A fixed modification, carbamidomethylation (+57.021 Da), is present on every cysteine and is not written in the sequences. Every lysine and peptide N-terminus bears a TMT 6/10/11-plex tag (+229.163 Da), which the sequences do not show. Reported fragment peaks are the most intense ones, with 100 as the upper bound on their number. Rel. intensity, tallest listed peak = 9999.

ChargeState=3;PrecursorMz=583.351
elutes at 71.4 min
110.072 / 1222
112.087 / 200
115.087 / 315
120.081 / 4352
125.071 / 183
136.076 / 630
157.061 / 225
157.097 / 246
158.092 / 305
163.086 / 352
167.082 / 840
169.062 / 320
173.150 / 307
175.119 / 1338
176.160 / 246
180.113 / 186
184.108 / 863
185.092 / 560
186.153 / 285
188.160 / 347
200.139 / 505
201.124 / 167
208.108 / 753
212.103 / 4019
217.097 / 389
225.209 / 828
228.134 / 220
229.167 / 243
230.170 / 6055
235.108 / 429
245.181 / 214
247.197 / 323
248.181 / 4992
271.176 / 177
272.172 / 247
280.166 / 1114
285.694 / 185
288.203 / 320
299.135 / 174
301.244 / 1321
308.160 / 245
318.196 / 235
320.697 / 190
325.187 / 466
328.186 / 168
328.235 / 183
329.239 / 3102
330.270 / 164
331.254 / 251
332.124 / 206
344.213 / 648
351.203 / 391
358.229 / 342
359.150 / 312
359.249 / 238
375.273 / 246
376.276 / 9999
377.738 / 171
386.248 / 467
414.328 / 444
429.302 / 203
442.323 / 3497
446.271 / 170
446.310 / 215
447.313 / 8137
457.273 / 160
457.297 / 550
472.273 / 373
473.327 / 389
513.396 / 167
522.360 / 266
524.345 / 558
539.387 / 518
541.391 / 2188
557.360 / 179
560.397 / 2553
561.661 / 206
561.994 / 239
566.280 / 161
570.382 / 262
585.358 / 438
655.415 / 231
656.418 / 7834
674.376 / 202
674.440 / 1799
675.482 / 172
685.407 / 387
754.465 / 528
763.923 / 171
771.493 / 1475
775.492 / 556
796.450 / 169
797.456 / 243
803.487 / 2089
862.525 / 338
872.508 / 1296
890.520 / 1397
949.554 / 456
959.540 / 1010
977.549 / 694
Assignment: VIVDFSSPNIAK [99%]
Elemental formula: C75[13C]8H136N16[15N]2O22
Calculated monoisotopic mass: 1747.0286 Da
Share of listed intensity explained: 73%
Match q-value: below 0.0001
Residues the ladder does not order: none
Peak assignments:
  376.28 y1
  447.31 y2
  656.42 b4
  230.17 whole tag
  120.08 Imm-F
  212.10 internal PN
  442.32 b2
  329.24 b1
  560.40 y3
  541.39 b3
  803.49 b5
  674.44 y4
  771.49 y5
  890.52 b6
  301.24 a1
  872.51 b6-H2O
  959.54 b7-H2O
  184.11 internal PN-CO
  167.08 internal SP-H2O
  977.55 b7
  185.09 internal SP
  775.49 a5
  754.47 y5-NH3
  200.14 internal NI-CO
  386.25 y5(2+)
  325.19 internal PNI
  949.55 a7
  414.33 a2
  235.11 internal FS
  217.10 internal FS-H2O
  862.53 a6
  157.10 internal SP-CO
  359.25 y1-NH3
  228.13 internal NI
  429.30 y2-H2O
  299.14 internal SPN
  377.74 y5-NH3(2+)
  328.19 internal IVD
  513.40 a3

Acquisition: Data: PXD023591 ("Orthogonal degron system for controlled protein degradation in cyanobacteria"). The sample under study is from Synechococcus elongatus PCC 7942 = FACHB-805. Sample details: strain: PCC 7942; method: TMT labelling, nanoLC-MS/MS Q Exactive HF-X, HCD DDA; mixed conditions: uninduced, 2 h induced, 4 h induced degron system (3 replicates each). Digestion of the proteins employed trypsin.